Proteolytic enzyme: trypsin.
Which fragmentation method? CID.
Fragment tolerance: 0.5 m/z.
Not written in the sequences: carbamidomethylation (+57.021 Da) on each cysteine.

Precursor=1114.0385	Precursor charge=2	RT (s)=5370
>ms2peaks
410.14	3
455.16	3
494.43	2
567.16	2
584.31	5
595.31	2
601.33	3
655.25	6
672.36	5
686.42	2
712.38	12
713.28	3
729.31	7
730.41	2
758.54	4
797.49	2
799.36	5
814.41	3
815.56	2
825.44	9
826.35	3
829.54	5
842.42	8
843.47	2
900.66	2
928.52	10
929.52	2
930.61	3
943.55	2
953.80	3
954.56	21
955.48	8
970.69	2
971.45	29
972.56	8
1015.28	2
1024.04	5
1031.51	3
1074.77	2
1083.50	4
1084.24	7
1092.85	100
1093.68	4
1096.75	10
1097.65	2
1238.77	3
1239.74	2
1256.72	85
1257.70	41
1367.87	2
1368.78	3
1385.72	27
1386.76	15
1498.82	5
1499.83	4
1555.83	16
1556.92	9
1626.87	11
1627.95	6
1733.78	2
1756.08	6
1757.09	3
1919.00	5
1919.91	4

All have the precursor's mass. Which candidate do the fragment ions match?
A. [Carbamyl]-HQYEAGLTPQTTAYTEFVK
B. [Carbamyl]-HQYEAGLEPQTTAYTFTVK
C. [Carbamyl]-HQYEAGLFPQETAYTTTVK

Which one? B, [Carbamyl]-HQYEAGLEPQTTAYTFTVK. Ion types: b and y; matched: 14 for A, 21 for B and 15 for C.

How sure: 90%
Peaks accounted for: y4 494.43; y5 595.31; y6 758.54; y7 829.54; y8 930.61; y9 1031.51; y11 1256.72; y12 1385.72; y13 1498.82; y14 1555.83; y15 1626.87; y17 1919.00; y18++ 1024.04; b4 601.33; b5 672.36; b6 729.31; b7 842.42; b8 971.45; b15 1733.78; y11-H2O 1238.77; y12-NH3 1368.78; b3-NH3 455.16; b4-NH3 584.31; b5-NH3 655.25; b6-NH3 712.38; b7-NH3 825.44; b8-NH3 954.56; a7 814.41; a8 943.55; b6-NH3 M+1 713.28; b6 M+1 730.41; b7-NH3 M+1 826.35; b7 M+1 843.47; b8-NH3 M+1 955.48; b8 M+1 972.56; y11 M+1 1257.70; y12 M+1 1386.76; y13 M+1 1499.83; y14 M+1 1556.92; y15 M+1 1627.95; y17 M+1 1919.91